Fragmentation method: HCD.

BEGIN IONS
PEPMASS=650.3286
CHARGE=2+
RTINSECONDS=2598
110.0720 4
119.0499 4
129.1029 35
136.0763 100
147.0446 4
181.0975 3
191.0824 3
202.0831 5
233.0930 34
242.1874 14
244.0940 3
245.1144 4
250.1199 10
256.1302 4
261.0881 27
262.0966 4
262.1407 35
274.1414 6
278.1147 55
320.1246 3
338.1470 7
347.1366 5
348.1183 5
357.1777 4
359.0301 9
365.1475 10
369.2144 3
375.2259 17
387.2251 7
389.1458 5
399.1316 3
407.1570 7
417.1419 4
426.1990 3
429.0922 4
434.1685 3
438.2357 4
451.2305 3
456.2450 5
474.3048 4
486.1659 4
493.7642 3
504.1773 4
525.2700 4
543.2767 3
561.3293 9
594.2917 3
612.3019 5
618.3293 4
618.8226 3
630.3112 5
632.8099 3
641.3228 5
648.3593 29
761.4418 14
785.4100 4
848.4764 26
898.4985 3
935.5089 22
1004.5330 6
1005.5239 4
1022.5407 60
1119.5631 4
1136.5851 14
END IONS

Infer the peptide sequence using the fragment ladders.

The neutral mass is 1298.643 Da for the 2+ precursor at m/z 650.3286.

The y-ion series, read from the C-terminus, with a start of 19.018 (water plus a proton):
y2 262.1407: +243.1229 = possibly D + K, or R + S (order not shown)
y3 375.2259: +113.0852 = L/I
y5 561.3293: +186.1034 = possibly S + V (order not shown)
y6 648.3593: +87.0300 = S
y7 761.4418: +113.0825 = L/I
y8 848.4764: +87.0346 = S
y9 935.5089: +87.0325 = S
y10 1022.5407: +87.0318 = S
y11 1136.5851: +114.0444 = N
The last y ion falls 163.06 short of MH+, which corresponds to Y

b ladder, read from the N-terminal end, beginning with a proton (1.007):
b2 278.1147: +277.1074 = possibly N + Y (order not shown)
b3 365.1475: +87.0328 = S

Sequence with mass gaps: YNSSSLS[gap 186.1034]L[gap 243.1229]. L = Leu or Ile.

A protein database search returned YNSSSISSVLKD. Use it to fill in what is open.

Gap 186.1034 -> SV (186.100)
Gap 243.1229 -> KD (243.122)
Total: 1298.635 Da calculated, 1298.643 Da from the precursor.

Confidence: 0.99
Fragment annotation:
262.1407  y2
375.2259  y3
561.3293  y5
648.3593  y6
761.4418  y7
848.4764  y8
935.5089  y9
1022.5407  y10
1136.5851  y11
278.1147  b2
365.1475  b3
245.1144  y2-NH3
1004.5330  y10-H2O
1005.5239  y10-NH3
1119.5631  y11-NH3
261.0881  b2-NH3
347.1366  b3-H2O
348.1183  b3-NH3
434.1685  b4-H2O
250.1199  a2
641.3228  precursor-H2O++
202.0831  NS internal
242.1874  LK internal
256.1302  SSV-H2O internal
274.1414  SSV internal
387.2251  ISSV internal
136.0763  imm(Y)